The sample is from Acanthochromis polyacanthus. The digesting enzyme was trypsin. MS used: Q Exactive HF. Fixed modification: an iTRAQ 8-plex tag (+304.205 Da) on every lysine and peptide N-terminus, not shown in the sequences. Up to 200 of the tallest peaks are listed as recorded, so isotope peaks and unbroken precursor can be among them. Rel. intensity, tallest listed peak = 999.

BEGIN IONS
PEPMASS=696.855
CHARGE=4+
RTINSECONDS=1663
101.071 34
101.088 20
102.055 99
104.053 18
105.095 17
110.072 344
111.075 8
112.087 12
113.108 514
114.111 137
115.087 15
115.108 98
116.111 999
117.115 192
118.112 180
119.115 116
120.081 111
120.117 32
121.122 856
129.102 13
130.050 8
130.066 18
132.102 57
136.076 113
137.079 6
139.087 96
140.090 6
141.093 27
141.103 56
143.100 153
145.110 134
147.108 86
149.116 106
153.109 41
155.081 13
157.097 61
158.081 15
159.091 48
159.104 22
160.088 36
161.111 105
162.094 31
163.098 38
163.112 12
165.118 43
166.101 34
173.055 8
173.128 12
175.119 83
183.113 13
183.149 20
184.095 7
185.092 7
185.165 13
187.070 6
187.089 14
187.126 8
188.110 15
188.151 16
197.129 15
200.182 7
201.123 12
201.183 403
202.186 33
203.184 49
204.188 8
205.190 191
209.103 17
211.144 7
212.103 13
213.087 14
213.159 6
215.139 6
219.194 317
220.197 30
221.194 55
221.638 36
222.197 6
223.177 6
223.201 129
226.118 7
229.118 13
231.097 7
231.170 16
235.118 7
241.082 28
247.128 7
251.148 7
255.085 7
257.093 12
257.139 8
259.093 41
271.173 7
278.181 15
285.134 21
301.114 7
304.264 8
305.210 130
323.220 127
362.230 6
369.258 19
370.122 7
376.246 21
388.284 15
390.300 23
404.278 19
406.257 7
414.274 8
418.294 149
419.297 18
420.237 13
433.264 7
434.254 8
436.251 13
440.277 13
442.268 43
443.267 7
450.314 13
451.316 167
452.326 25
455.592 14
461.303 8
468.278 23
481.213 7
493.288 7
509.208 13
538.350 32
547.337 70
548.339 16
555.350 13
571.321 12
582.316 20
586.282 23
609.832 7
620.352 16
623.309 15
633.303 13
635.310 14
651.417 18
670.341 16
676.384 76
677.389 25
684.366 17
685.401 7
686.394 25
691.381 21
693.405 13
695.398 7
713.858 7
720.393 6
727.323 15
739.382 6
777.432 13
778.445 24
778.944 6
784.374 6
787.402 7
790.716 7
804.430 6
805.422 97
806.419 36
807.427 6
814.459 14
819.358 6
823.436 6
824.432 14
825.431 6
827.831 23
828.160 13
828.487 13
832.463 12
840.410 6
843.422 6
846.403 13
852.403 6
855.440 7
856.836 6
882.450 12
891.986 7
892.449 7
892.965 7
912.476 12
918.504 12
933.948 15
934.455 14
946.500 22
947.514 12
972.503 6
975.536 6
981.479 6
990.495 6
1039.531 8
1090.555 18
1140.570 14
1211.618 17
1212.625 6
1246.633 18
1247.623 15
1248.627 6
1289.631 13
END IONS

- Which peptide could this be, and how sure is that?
  IEEELGDQAHFAGHNFRNPSVL
Assignment confidence: very strong

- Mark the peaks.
  101.071 imm Q
102.055 imm E
110.072 imm H
111.075 imm H M+1
112.087 imm R-NH3
113.108 tag reporter
114.111 tag reporter
115.108 tag reporter
116.111 tag reporter
117.115 tag reporter
118.112 tag reporter
119.115 tag reporter
120.117 tag reporter
121.122 tag reporter
132.102 y1
213.159 y2-H2O
231.170 y2
305.210 tag ion
390.300 a1
418.294 b1
419.297 b1 M+1
547.337 b2
548.339 b2 M+1
676.384 b3
677.389 b3 M+1
685.401 y6
713.858 b10++
739.382 y13-H2O++
787.402 b11++
790.716 b18+++
805.422 b4
806.419 b4 M+1
807.427 b4 M+2
814.459 y7-H2O
832.463 y7
918.504 b5
933.948 y17++
934.455 y17++ M+1
946.500 y8
975.536 b6
981.479 y18-H2O++
990.495 y18++
1090.555 b7
1140.570 y10
1211.618 y11
1212.625 y11 M+1
1289.631 b9

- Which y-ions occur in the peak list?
  y1, y2, y6, y7, y8, y10, y11, y17 and y18.

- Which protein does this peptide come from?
  phosphopyruvate hydratase (A0A3Q1HJW2), residues 439 to 460; it is shared, with other genes numbering 1.

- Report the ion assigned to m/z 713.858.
  At m/z 713.858 the ion is b10++, which denotes the first 10 residues (IEEELGDQAH), charge 2+.